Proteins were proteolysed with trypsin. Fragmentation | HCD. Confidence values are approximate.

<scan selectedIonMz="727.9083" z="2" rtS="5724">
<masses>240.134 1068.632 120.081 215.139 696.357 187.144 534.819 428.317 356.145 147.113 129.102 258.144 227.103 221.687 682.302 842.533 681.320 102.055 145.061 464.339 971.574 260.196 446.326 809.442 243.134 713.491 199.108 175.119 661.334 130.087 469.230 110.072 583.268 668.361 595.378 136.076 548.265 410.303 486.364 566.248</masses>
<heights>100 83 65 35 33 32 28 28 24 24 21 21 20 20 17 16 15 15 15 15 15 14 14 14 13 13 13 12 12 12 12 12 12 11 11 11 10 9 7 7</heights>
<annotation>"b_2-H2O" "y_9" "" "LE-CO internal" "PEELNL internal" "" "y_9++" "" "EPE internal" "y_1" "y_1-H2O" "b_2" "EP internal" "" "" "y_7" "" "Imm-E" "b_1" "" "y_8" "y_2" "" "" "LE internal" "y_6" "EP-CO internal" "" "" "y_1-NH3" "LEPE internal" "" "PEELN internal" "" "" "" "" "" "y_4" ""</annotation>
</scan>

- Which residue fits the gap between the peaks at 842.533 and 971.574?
  Peak-to-peak difference 129.041; matches glutamate (E), residue mass 129.043.

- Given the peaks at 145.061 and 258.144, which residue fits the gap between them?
  Subtraction gives 113.083, which matches the residue mass of leucine or isoleucine (L/I) (113.084).

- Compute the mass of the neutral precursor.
  With 1.00728 as the proton mass, (m/z − 1.00728) × 2 = 1453.802 Da.

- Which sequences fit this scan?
  [Carbamyl]-TLEPEELNLILK
Estimated confidence: very high, 99%
Could also be: none close

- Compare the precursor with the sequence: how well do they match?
  Using the theoretical m/z of 727.9087, one obtains an error of -0.5 ppm.

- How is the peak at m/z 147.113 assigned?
  The annotation at m/z 147.113 is y_1, which stands for the last residue (K), charge 1+.

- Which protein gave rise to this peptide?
  Sulfotransferase 2A1 (SULT2A1, Q06520), residues 205 to 216.

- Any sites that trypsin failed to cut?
  Count: 0.